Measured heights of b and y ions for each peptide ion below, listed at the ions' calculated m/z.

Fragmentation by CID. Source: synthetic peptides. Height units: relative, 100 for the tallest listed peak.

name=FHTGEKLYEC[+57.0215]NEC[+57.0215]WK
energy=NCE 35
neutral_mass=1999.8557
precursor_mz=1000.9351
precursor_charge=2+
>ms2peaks
285.135  17% = b2
333.192  7% = y2
386.182  15% = b3
407.216  2% = b7 2+
443.204  2% = b4
493.223  27% = y3
513.194  2% = y7 2+
553.269  3% = b9 2+
572.246  26% = b5
622.265  5% = y4
633.285  2% = b10 2+
690.306  2% = b11 2+
700.341  21% = b6
715.316  7% = y10 2+
736.308  20% = y5
754.827  4% = b12 2+
779.837  5% = y11 2+
808.348  7% = y12 2+
813.425  30% = b7
834.843  13% = b13 2+
858.871  38% = y13 2+
896.339  55% = y6
927.401  46% = y14 2+
976.489  40% = b8
1025.381  50% = y7
1105.531  41% = b9
1188.445  100% = y8
1265.562  11% = b10
1301.529  69% = y9
1379.605  7% = b11
1429.624  28% = y10
1508.647  22% = b12
1558.667  5% = y11
1615.688  39% = y12
1668.678  13% = b13
1716.736  30% = y13
1854.757  2% = b14
$$$$

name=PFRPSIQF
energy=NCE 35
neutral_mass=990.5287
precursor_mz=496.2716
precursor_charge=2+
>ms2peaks
166.086  6% = y1
245.128  1% = b2
294.145  3% = y2
349.703  3% = b6 2+
401.230  14% = b3
413.732  100% = b7 2+
585.314  2% = b5
591.314  9% = y5
698.398  19% = b6
747.415  4% = y6
826.457  14% = b7
894.483  1% = y7
$$$$

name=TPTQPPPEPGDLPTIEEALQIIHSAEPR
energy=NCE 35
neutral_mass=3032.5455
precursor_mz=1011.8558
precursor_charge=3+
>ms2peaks
428.214  7% = b4
559.283  3% = y5
696.342  3% = y6
809.426  3% = y7
848.415  2% = b8
902.484  3% = y16 2+
922.510  2% = y8
959.026  6% = y17 2+
1050.569  2% = y9
1093.576  13% = y20 2+
1117.516  1% = b11
1206.624  8% = y22 2+
1230.600  2% = b12
1238.142  2% = b23 2+
1255.150  21% = y23 2+
1303.677  100% = y24 2+
1381.698  5% = b26 2+
1917.044  2% = y17
$$$$

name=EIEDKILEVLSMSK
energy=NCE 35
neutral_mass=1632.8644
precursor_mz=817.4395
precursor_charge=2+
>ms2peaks
365.185  6% = y3
452.217  31% = y4
453.752  6% = y8 2+
487.203  6% = b4
565.301  28% = y5
574.341  12% = y10 2+
615.298  9% = b5
631.855  19% = y11 2+
664.370  34% = y6
696.376  22% = y12 2+
728.383  25% = b6
744.387  6% = b13 2+
752.918  28% = y13 2+
793.412  53% = y7
841.467  12% = b7
906.496  100% = y8
970.509  12% = b8
1019.581  75% = y9
1069.578  12% = b9
1147.676  31% = y10
1182.662  16% = b10
1262.702  19% = y11
1269.694  6% = b11
1391.745  9% = y12
1400.734  6% = b12
1487.766  3% = b13
$$$$

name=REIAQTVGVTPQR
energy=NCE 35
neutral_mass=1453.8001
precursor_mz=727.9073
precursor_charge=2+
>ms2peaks
286.151  8% = b2
303.178  1% = y2
399.235  5% = b3
400.230  22% = y3
428.238  3% = b8 2+
470.272  8% = b4
501.278  13% = y4
528.296  5% = b10 2+
576.822  3% = b11 2+
598.331  14% = b5
600.346  8% = y5
640.852  10% = b12 2+
657.368  27% = y6
699.378  20% = b6
756.436  17% = y7
798.447  25% = b7
855.468  14% = b8
857.484  20% = y8
954.537  47% = b9
985.543  18% = y9
1055.584  100% = b10
1056.580  57% = y10
1152.637  2% = b11
1169.664  36% = y11
1280.696  43% = b12
1298.706  46% = y12
$$$$

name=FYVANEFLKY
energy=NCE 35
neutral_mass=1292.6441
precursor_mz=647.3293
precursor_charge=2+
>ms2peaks
310.176  50% = y2
311.139  58% = b2
410.207  22% = b3
423.260  12% = y3
481.245  12% = b4
492.263  6% = y8 2+
556.792  20% = b9 2+
570.329  13% = y4
573.795  2% = y9 2+
595.287  4% = b5
699.371  6% = y5
724.330  10% = b6
813.414  34% = y6
871.398  8% = b7
884.451  60% = y7
983.520  88% = y8
984.483  100% = b8
1112.578  40% = b9
1146.583  2% = y9
$$$$

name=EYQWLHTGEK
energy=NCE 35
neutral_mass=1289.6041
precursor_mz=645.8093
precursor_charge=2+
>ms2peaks
276.155  3% = y2
293.113  4% = b2
333.177  13% = y3
421.172  14% = b3
429.201  7% = b6 2+
434.225  39% = y4
435.727  7% = y7 2+
499.756  29% = y8 2+
571.283  78% = y5
572.757  20% = b9 2+
581.288  38% = y9 2+
607.251  10% = b4
684.367  64% = y6
720.335  13% = b5
857.394  22% = b6
870.447  100% = y7
958.442  10% = b7
998.505  23% = y8
1015.463  3% = b8
1144.506  13% = b9
$$$$

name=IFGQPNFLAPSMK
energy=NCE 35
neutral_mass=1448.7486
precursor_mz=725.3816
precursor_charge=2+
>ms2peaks
261.160  10% = b2
318.181  2% = b3
446.240  18% = b4
462.238  26% = y4
502.765  8% = y9 2+
533.275  12% = y5
566.795  1% = y10 2+
595.305  3% = y11 2+
646.359  6% = y6
657.336  2% = b6
668.840  7% = y12 2+
793.428  2% = y7
804.404  2% = b7
907.471  2% = y8
917.488  7% = b8
988.525  18% = b9
1004.523  100% = y9
1132.582  2% = y10
1172.610  2% = b11
1189.603  20% = y11
1303.650  1% = b12
$$$$